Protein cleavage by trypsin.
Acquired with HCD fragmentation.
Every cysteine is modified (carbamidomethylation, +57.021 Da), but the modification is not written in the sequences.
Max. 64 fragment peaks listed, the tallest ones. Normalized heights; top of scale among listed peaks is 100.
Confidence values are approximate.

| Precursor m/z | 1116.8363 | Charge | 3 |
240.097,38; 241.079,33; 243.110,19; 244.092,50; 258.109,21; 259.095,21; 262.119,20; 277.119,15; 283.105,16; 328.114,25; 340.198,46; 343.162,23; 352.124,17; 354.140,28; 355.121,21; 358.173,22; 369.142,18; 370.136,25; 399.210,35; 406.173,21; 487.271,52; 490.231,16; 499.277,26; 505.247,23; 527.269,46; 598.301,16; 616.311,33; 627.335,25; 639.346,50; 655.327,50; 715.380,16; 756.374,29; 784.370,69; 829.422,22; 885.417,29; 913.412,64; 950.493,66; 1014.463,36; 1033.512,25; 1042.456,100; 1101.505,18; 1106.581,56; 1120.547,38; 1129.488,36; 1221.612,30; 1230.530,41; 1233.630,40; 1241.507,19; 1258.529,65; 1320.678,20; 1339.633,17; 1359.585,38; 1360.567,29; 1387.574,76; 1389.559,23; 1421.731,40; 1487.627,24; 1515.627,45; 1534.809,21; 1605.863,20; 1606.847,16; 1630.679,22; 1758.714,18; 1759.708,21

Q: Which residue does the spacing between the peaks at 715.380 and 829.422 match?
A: Taking the difference yields 114.042, in agreement with asparagine (N), residue mass 114.043.

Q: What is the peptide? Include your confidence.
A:
* RGGQQQEEESEEQNEGNSVLSGFNVEFLAH [99%]

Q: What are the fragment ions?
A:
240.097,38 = internal QE-H2O; 241.079,33 = none; 243.110,19 = internal QN; 244.092,50 = internal NE; 258.109,21 = internal QE; 259.095,21 = internal EE; 262.119,20 = internal FN; 277.119,15 = internal EF; 283.105,16 = none; 328.114,25 = none; 340.198,46 = y3; 343.162,23 = internal NVE; 352.124,17 = none; 354.140,28 = none; 355.121,21 = none; 358.173,22 = internal GNSV; 369.142,18 = none; 370.136,25 = none; 399.210,35 = b4; 406.173,21 = internal SGFN; 487.271,52 = y4; 490.231,16 = internal FNVE; 499.277,26 = a5; 505.247,23 = none; 527.269,46 = b5; 598.301,16 = y5-H2O; 616.311,33 = y5; 627.335,25 = a6; 639.346,50 = none; 655.327,50 = b6; 715.380,16 = y6; 756.374,29 = a7; 784.370,69 = b7; 829.422,22 = y7; 885.417,29 = a8; 913.412,64 = b8; 950.493,66 = none; 1014.463,36 = a9; 1033.512,25 = y9; 1042.456,100 = b9; 1101.505,18 = y20-H2O^2; 1106.581,56 = none; 1120.547,38 = y10; 1129.488,36 = b10; 1221.612,30 = none; 1230.530,41 = a11; 1233.630,40 = y11; 1241.507,19 = b11-NH3; 1258.529,65 = b11; 1320.678,20 = none; 1339.633,17 = none; 1359.585,38 = a12; 1360.567,29 = none; 1387.574,76 = b12; 1389.559,23 = none; 1421.731,40 = none; 1487.627,24 = none; 1515.627,45 = b13; 1534.809,21 = none; 1605.863,20 = none; 1606.847,16 = none; 1630.679,22 = none; 1758.714,18 = b15; 1759.708,21 = b15 isotope

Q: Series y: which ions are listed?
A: y3, y4, y5, y6, y7, y9, y10 and y11.